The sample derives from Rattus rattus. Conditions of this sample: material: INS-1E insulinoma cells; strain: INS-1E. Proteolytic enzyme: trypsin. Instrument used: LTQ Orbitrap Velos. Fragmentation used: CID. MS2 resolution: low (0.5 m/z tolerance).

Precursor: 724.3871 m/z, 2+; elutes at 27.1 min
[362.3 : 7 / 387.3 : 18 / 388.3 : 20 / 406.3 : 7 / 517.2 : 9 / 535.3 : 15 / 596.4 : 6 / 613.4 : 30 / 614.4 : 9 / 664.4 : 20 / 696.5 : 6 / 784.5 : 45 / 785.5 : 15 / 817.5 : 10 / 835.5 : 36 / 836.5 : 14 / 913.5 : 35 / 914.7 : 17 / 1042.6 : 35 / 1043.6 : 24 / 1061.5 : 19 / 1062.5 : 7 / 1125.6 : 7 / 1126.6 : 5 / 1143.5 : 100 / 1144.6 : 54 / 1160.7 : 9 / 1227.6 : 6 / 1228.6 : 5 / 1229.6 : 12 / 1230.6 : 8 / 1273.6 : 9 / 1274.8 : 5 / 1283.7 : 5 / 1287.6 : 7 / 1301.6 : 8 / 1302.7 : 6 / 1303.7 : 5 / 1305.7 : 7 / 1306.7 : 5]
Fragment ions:
387.3: y3+
613.4: y5+
784.5: y7+
913.5: y8+
1042.6: y9+
406.3: b1+
535.3: b2+
664.4: b3+
835.5: b5+
1061.5: b7+
1160.7: b8+
1273.6: b9+
596.4: y5-NH3+
517.2: b2-H2O+
817.5: b5-H2O+
1143.5: b8-NH3+
614.4: y5+ isotope
785.5: y7+ isotope
836.5: b5+ isotope
914.7: y8+ isotope
1062.5: b7+ isotope
1144.6: b8-NH3+ isotope
1274.8: b9+ isotope
Sequence: (itraq8)-TEEGNPEVLR - very strong
Chemical formula: C54[13C]7H102N17[15N]O22; Monoisotopic mass: 1446.7621 Da; Precursor error: -1.7 ppm; Explained intensity: 78%; Backbone bonds with an ion: 7 of 9; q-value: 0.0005; Source protein: Son of sevenless homolog 1 (Drosophila) (Sos1, A6H9Q3); Precursor neutral mass: 1446.760 Da; Residues the ladder does not order: G4-N5, P6-E7